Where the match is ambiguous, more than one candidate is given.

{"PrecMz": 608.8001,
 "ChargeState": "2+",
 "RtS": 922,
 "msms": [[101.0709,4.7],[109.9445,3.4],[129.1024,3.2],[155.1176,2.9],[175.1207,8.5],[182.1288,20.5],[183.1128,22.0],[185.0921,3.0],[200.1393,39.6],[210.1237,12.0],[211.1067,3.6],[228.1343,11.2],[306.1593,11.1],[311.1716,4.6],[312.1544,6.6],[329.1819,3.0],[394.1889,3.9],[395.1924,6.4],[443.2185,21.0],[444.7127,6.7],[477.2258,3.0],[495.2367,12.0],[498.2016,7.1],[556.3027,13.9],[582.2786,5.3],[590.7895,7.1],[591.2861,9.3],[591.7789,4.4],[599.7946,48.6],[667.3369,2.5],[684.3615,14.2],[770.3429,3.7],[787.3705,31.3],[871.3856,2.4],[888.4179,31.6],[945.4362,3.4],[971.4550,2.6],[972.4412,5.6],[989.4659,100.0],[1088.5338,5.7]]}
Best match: QVTTCQLHMR
Posterior probability: 99%
Elemental formula: C49H85N17O15S2
Monoisotopic mass: 1215.5852 Da
Explained intensity: 80%
Bonds covered: 9 of 9
From protein: 4Fe-4S ferredoxin iron-sulfur binding domain protein (Amuc_0984, B2UQS8)
Measured neutral mass: 1215.586 Da
Stretches of unproven order: none
Fragment ions: 101.07 a1, 175.12 y1, 200.14 a2, 210.12 b2-18, 211.11 b2-17, 228.13 b2, 306.16 y2, 311.17 b3-18, 312.15 b3-17, 329.18 b3, 394.19 y6^2, 443.22 y3, 444.71 y7^2, 495.24 y8^2, 556.30 y4, 599.79 prec-18^2, 667.34 y5-17, 684.36 y5, 770.34 y6-17, 787.37 y6, 871.39 y7-17, 888.42 y7, 971.46 y8-18, 972.44 y8-17, 989.47 y8, 1088.53 y9

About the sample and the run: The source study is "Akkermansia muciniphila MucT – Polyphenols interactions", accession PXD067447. This one is from Akkermansia muciniphila ATCC BAA-835. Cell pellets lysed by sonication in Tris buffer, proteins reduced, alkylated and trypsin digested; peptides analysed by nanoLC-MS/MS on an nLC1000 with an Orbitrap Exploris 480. Sample conditions: strain: MucT (ATCC BAA-835); material: cells; medium: basal medium; treatment: vehicle control; time: 21 h. Digestion of the proteins employed trypsin. Instrument and fragmentation method: Orbitrap Exploris 480, HCD.